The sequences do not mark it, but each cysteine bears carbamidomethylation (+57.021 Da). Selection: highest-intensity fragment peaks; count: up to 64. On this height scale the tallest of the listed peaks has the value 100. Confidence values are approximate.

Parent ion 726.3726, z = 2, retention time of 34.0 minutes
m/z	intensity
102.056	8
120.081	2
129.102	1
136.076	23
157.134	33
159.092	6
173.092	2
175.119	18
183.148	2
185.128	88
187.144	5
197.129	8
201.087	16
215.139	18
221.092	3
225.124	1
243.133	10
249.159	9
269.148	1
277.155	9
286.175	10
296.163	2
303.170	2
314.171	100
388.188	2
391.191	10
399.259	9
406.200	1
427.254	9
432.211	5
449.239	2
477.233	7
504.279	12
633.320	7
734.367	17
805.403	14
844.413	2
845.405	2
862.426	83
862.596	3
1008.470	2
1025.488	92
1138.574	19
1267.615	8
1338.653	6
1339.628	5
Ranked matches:
  IAEIYGATEISER 99%
Modifications: none
Calculated monoisotopic mass: 1450.7304 Da
Precursor mass error: +0.2 ppm
Cleavages seen: 11 of 12
From protein: CTP synthase (pyrG, B8GW64)
Location: 461-473
Organism: Caulobacter vibrioides
Measured neutral mass: 1450.731 Da
Peak annotations: 102.056 -> immonium E, 136.076 -> immonium Y, 157.134 -> a2, 173.092 -> internal AT, 175.119 -> y1, 185.128 -> b2, 201.087 -> internal AE, 215.139 -> internal EI-CO, 221.092 -> internal YG, 225.124 -> internal EI-H2O, 243.133 -> internal EI, 249.159 -> internal IY-CO, 277.155 -> internal IY, 286.175 -> a3, 296.163 -> b3-H2O, 314.171 -> b3, 388.188 -> internal EIY-H2O, 391.191 -> y3, 399.259 -> a4, 406.200 -> internal EIY, 427.254 -> b4, 477.233 -> internal AEIY, 504.279 -> y4, 633.320 -> y5, 734.367 -> y6, 805.403 -> y7, 844.413 -> y8-H2O, 845.405 -> y8-NH3, 862.426 -> y8, 1008.470 -> y9-NH3, 1025.488 -> y9, 1138.574 -> y10, 1267.615 -> y11, 1338.653 -> y12

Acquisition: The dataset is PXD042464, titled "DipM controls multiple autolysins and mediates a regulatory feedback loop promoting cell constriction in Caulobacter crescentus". Species: Caulobacter vibrioides. Sample details: strain: NA1000 derivative; material: cells; extract: anti-FLAG co-immunoprecipitation after formaldehyde crosslinking. The digesting enzyme was trypsin. Spectra were acquired by HCD fragmentation; the instrument was Q Exactive Plus.